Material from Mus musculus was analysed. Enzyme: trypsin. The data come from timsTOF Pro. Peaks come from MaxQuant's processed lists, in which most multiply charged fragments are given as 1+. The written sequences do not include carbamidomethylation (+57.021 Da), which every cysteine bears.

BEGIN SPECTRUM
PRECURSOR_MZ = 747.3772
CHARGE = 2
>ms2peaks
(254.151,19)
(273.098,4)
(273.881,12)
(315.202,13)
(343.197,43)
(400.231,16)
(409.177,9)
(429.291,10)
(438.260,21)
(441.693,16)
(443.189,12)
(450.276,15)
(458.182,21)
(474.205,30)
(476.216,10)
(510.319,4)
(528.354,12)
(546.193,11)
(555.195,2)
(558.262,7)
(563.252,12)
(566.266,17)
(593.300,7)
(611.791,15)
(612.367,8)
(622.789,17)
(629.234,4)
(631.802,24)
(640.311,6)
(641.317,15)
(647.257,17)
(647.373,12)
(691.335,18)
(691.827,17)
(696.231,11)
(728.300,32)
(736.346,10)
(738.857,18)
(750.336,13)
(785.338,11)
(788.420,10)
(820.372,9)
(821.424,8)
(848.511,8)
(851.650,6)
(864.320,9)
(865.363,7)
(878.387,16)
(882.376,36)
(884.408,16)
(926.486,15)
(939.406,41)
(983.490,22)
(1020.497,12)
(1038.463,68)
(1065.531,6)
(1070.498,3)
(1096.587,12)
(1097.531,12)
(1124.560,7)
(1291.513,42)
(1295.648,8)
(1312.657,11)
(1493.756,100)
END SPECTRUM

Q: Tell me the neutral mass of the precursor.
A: In daltons, 1492.740, from (m/z − 1.00728) × 2.

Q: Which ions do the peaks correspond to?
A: y4 474.205, y8 882.376, y8²⁺ 441.693, y9 +G 939.406, y10 +V 1038.463, y12²⁺ +AI 611.791, y13²⁺ +G 640.311, b4 343.197, b7 +IVG 612.367, b9 +HV 848.511, y6-NH3 629.234, y7-NH3 728.300, y8-NH3 865.363, y13-NH3²⁺ 631.802, b3-H2O 254.151, b5-H2O 438.260, a4 315.202, precursor-NH3²⁺ 738.857, internal HVGD 409.177

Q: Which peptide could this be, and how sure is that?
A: LTGAIVGHVGDGNFH
Probability correct: 99%
Alternative assignments: none in contention

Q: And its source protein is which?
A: Probable D-lactate dehydrogenase, mitochondrial (Ldhd, Q7TNG8), residues 391 to 405.

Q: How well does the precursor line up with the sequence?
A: Theoretical m/z = 747.3784, thus error = -1.6 ppm.

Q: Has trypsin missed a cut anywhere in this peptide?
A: There are none.

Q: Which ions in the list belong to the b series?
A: b4, b7 and b9.